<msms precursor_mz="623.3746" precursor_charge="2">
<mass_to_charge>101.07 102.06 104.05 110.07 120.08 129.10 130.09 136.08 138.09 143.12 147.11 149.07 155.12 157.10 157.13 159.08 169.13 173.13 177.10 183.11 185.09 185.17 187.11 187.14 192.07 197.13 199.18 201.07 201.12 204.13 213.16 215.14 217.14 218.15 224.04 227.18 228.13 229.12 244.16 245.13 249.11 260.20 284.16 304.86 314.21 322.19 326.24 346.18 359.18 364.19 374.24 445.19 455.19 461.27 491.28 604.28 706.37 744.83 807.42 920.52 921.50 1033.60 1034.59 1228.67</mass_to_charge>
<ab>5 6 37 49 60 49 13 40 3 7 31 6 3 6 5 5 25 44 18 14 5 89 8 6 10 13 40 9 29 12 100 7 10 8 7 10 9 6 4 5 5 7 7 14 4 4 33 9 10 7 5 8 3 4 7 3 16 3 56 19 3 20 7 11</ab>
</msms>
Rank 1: LVLITGSTSGIGK
Match confidence: 99%
Protein match: Uncharacterized oxidoreductase YvrD (yvrD, O34782); Location: 9-21
Assigned peaks:
y1: 147.11
y2: 204.13
y4: 374.24
y5: 461.27
y8: 706.37
y9: 807.42
y10: 920.52
y11: 1033.60
b2: 213.16
b3: 326.24
y1-18: 129.10
y1-17: 130.09
y2-17: 187.11
a2: 185.17
internal-GIG: 228.13

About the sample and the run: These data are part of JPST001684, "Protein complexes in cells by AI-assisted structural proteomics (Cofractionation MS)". The sample analysed here came from Bacillus subtilis subsp. subtilis str. 168. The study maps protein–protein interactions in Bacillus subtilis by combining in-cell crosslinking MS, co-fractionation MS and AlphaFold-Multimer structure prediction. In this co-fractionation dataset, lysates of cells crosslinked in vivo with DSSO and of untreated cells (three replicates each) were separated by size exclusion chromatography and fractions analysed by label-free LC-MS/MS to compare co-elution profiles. Experimental condition: strain: 168. Proteins were digested with trypsin. The data come from Q Exactive.